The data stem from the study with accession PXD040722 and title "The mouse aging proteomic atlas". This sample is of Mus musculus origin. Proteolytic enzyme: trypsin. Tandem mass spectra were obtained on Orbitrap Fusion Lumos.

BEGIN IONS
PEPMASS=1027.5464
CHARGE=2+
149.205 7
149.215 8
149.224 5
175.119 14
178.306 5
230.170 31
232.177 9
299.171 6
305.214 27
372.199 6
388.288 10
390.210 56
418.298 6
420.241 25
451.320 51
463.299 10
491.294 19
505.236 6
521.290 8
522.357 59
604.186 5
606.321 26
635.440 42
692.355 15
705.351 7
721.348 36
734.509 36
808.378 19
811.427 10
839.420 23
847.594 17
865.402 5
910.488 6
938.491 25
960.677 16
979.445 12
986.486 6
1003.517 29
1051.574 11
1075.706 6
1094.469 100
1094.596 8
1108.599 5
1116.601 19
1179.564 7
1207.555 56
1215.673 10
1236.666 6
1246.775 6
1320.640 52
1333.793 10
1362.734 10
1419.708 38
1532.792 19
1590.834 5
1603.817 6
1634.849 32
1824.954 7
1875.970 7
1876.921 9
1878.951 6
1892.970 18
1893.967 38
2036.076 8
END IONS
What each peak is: 175.119 is y1 +R, 390.210 is y3 +QS, 505.236 is y4 +D, 705.351 is y6 +LS, 1003.517 is y9 +GQI, 1116.601 is y10 +I, 1215.673 is y11 +V, 1362.734 is y12 +F, 1634.849 is y15 +TGN, 420.241 is b1 +(+304.21)-D, 521.290 is b2 +T, 692.355 is b4 +GN, 839.420 is b5 +F, 938.491 is b6 +V, 1051.574 is b7 +I, 1108.599 is b8 +G, 1236.666 is b9 +Q, 372.199 is y3-H2O, 986.486 is y9-NH3, 811.427 is a5, 299.171 is int(IGQ), 305.214 is intact tag
Ranking:
  (+304.21)-DTGNFVIGQILSDQSR	0.99
Mods: a TMTpro tag on the N-terminus; Calculated mass: 2053.0765 Da; Precursor mass error: +0.9 ppm; Backbone bonds with an ion: 12 of 15; From protein: DNA polymerase alpha catalytic subunit (Pola1, P33609); Residues: 1094-1109; Taxon: Mus musculus; Precursor neutral mass: 2053.078 Da